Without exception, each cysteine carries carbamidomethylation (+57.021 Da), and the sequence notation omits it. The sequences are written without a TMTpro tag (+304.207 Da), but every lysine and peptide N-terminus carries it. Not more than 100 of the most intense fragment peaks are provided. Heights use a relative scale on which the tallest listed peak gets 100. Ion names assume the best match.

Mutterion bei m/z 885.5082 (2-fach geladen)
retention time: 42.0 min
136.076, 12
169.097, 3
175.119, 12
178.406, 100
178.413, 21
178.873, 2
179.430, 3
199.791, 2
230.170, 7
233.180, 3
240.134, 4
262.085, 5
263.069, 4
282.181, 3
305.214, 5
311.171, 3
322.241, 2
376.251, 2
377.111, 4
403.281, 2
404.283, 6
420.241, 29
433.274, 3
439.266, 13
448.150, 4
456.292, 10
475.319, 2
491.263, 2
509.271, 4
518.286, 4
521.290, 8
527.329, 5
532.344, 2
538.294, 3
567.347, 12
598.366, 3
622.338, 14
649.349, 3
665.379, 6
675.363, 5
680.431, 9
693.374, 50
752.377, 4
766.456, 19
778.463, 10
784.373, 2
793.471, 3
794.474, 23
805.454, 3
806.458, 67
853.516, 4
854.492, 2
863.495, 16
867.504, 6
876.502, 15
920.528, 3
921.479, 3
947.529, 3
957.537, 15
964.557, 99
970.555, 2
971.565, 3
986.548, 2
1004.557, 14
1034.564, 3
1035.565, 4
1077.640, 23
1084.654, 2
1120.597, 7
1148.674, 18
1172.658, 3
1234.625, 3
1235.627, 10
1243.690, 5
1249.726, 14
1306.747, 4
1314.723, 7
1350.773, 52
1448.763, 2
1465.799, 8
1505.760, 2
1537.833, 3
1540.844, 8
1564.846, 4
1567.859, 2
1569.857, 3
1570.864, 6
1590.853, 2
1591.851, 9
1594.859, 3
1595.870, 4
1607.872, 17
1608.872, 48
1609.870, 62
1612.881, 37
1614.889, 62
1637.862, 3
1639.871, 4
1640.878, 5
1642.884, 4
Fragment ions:
175.119  y1
456.292  y4
527.329  y5
598.366  y6
766.456  y8
867.504  y9
964.557  y10
1077.640  y11
1148.674  y12
1249.726  y13
1350.773  y14
420.241  b1
521.290  b2
622.338  b3
693.374  b4
806.458  b5
1004.557  b7
1172.658  b9
1243.690  b10
1314.723  b11
439.266  y4-NH3
947.529  y10-NH3
675.363  b4-H2O
986.548  b7-H2O
665.379  a4
778.463  a5
876.502  p-H2O++
169.097  PA internal
240.134  PAA internal
282.181  ALP internal
311.171  PAAA internal
509.271  PTPAAA internal
305.214  whole tag
Top candidate: DTTALPTPAAAPAIR
ID confidence: 0.99
Monoisotopic mass: 1769.0008 Da
Intensity explained: 46%
Backbone bonds with an ion: 11 of 14
Species: Homo sapiens
Observed mass: 1769.002 Da

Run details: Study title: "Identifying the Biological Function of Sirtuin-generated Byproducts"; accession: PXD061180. Taxonomy: Homo sapiens. The proteins were cleaved with trypsin. Spectra were acquired by HCD fragmentation; the instrument was Orbitrap Fusion Lumos.